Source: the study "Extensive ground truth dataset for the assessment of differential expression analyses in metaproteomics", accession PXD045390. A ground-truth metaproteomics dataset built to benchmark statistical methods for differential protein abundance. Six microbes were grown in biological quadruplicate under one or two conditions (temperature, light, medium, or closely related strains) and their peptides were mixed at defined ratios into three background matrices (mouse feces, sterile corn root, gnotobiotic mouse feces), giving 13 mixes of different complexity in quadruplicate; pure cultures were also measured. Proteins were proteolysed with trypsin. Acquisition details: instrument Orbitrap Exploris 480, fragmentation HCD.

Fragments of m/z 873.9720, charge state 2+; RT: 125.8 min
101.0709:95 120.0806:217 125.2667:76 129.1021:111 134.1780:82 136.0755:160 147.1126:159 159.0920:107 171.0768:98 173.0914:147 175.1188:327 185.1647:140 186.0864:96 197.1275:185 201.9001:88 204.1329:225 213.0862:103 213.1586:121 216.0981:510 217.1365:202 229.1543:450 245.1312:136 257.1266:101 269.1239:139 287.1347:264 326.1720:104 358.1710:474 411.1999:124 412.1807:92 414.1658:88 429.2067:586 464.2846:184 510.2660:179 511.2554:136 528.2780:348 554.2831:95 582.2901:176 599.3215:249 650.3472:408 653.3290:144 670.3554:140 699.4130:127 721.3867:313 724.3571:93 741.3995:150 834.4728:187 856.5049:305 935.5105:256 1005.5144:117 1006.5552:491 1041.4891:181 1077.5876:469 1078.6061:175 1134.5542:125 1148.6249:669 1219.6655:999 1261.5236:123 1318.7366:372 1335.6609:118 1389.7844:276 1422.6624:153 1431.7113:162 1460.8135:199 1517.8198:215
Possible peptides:
  NTAAAVAAAATLAGELFGK (prob. 75%)
  NTAAAVAAAATLAADLFGK (prob. 20%)
Another sequence also explains some of the peaks.
Explained peaks for the first candidate: 147.1126 y1, 204.1329 y2, 464.2846 y4, 650.3472 y6, 721.3867 y7, 834.4728 y8, 935.5105 y9, 1006.5552 y10, 1077.5876 y11, 1148.6249 y12, 1219.6655 y13, 1318.7366 y14, 1389.7844 y15, 1460.8135 y16, 216.0981 b2, 287.1347 b3, 358.1710 b4, 429.2067 b5, 528.2780 b6, 599.3215 b7, 670.3554 b8, 741.3995 b9, 129.1021 y1-H2O, 269.1239 b3-H2O, 411.1999 b5-H2O, 412.1807 b5-NH3, 510.2660 b6-H2O, 511.2554 b6-NH3, 582.2901 b7-NH3, 653.3290 b8-NH3, 724.3571 b9-NH3, 173.0914 internal TA, 120.0806 F immonium